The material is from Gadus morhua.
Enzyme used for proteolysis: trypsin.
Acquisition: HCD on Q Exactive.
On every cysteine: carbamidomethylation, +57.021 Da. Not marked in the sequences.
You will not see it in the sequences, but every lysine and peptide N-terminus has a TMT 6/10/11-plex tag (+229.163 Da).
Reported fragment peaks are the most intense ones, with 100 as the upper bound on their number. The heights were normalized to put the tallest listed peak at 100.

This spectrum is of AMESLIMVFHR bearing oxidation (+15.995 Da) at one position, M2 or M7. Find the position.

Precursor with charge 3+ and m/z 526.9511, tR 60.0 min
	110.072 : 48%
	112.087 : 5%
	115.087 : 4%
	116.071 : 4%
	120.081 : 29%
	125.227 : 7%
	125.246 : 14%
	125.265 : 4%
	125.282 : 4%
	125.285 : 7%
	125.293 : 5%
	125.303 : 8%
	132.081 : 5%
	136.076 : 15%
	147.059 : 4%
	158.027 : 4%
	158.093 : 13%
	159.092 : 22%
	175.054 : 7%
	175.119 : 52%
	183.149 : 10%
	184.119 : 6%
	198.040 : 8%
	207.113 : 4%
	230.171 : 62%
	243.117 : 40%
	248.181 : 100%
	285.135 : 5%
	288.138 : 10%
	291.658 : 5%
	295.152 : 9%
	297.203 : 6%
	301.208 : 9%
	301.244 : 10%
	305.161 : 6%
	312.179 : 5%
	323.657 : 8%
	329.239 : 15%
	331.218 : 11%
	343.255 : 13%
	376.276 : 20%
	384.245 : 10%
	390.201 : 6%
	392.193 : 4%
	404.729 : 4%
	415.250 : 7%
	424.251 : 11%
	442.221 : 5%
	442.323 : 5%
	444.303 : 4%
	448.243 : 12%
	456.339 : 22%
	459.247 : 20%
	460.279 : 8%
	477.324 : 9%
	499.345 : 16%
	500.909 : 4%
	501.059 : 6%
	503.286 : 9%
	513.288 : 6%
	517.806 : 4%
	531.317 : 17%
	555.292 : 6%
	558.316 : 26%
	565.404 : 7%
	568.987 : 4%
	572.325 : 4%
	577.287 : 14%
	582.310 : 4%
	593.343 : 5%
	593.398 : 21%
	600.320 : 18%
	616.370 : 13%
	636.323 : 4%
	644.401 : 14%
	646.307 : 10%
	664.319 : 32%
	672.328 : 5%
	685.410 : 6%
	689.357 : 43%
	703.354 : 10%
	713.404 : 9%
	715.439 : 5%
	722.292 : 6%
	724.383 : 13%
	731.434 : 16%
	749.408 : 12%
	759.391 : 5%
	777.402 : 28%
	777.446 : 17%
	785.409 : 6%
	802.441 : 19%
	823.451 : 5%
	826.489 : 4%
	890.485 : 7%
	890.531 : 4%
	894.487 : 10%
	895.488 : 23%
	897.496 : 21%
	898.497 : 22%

Position of the modification: M2. Written out: AM[+15.9949]ESLIMVFHR. M2, not M7, is consistent with b4 at 664.319, y5 at 689.357 and b5 at 777.402.

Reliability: 99%
Labelled peaks: 110.072 H immonium, 112.087 R-NH3 immonium, 120.081 F immonium, 158.093 y1-NH3, 175.119 y1, 230.171 whole tag, 295.152 y2-NH3, 301.208 b1, 312.179 y2, 384.245 b2-CH4SO, 442.221 y3-NH3, 448.243 b2, 459.247 y3, 513.288 b3-CH4SO, 558.316 y4, 577.287 b3, 600.320 b4-CH4SO, 636.323 a4, 646.307 b4-H2O, 664.319 b4, 672.328 y5-NH3, 689.357 y5, 713.404 b5-CH4SO, 749.408 a5, 759.391 b5-H2O, 777.402 b5, 785.409 y6-NH3, 802.441 y6, 826.489 b6-CH4SO, 890.485 b6, 898.497 y7-NH3